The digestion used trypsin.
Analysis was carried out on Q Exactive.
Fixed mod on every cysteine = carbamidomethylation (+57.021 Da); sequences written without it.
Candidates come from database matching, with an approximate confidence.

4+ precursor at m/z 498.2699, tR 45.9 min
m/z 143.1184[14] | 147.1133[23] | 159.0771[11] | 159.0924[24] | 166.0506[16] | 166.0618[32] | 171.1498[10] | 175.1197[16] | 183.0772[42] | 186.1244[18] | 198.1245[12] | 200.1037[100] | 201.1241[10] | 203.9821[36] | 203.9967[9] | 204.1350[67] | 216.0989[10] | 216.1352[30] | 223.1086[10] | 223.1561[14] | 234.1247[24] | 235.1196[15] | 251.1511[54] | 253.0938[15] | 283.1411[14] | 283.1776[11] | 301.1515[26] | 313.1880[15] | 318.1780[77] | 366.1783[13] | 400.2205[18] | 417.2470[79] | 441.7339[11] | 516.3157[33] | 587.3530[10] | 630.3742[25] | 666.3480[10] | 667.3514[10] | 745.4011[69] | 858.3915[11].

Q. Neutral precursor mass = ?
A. Taking the proton mass 1.00728 off the m/z and then multiplying by 4 gives 1989.050 Da.

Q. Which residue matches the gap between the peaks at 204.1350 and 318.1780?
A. Gap 114.0430: asparagine (N), residue mass 114.0429.

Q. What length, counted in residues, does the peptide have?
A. Number of residues: 19.

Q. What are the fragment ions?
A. 200.1037 = b2; 417.2470 = y4; 318.1780 = y3; 204.1350 = y2; 183.0772 = b2-NH3; 516.3157 = y5; 216.1352 = internal SK; 301.1515 = y3-NH3; 159.0924 = imm(W); 147.1133 = y1; 400.2205 = b4; 186.1244 = y2-H2O; 313.1880 = b3; 235.1196 = internal PH; 198.1245 = internal SK-H2O; 159.0771 = internal GT; 201.1241 = internal IS; 587.3530 = y6

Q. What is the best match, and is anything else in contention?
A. AQISKPAPHWEGTAVVNGK
Confidence: 0.99

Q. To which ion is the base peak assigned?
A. The ion at m/z 200.1037 is b2, corresponding to the first 2 residues (AQ), charge 1+.

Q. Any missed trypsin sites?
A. No missed cleavages.